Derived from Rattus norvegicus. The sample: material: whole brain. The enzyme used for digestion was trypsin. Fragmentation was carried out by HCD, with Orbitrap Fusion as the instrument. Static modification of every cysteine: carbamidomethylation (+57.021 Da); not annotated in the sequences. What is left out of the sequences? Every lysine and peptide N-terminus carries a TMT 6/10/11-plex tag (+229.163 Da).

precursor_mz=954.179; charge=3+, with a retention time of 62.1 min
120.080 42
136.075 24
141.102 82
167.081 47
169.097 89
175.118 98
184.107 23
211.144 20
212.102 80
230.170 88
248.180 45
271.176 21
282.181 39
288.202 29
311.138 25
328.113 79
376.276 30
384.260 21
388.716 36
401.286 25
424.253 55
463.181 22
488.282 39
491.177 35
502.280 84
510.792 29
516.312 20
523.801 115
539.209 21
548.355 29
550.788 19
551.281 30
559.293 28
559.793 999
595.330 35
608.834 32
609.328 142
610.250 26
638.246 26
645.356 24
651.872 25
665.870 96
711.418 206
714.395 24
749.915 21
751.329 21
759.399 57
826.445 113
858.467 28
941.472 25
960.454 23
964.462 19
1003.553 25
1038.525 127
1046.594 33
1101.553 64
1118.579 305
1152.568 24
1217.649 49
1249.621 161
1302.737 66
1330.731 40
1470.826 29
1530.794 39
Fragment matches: {"175.118": "y1 +R", "288.202": "y2 +L", "401.286": "y3 +L", "548.355": "y4 +F", "711.418": "y5 +Y", "826.445": "y6 +D", "941.472": "y7 +D", "1038.525": "y8 +P", "1152.568": "y9 +N", "1249.621": "y10 +P", "1530.794": "y13 +PAL", "388.716": "b4²⁺", "1003.553": "b6 +VQ", "502.280": "b6²⁺", "1118.579": "b7 +D", "559.793": "b7²⁺", "1217.649": "b8 +V", "609.328": "b8²⁺", "1330.731": "b9 +L", "665.870": "b9²⁺", "714.395": "b10²⁺ +P", "749.915": "b11²⁺ +A", "271.176": "y2-NH3", "384.260": "y3-NH3", "516.312": "b2-NH3", "645.356": "b3-NH3", "759.399": "b4-NH3", "858.467": "b5-NH3", "1101.553": "b7-NH3", "550.788": "b7-H2O²⁺", "551.281": "b7-NH3²⁺", "1302.737": "a9", "141.102": "internal PA-CO", "169.097": "internal PA", "184.107": "internal PN-CO", "211.144": "internal LP", "212.102": "internal PN", "282.181": "internal LPA", "311.138": "internal YF", "328.113": "internal PDD", "491.177": "internal PDDY", "539.209": "internal PNPDD", "638.246": "internal PDDYF", "751.329": "internal PDDYFL", "120.080": "imm. F", "136.075": "imm. Y", "230.170": "whole tag"}
Likeliest peptide: FRENVQDVLPALPNPDDYFLLR, probability 0.99
Elemental formula: C129[13C]4H203N32[15N]O37
Calculated monoisotopic mass: 2859.5122 Da
Bond coverage: 17 of 21
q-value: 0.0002
Precursor neutral mass: 2859.515 Da
Order taken from the database: F1-N4, V5-Q6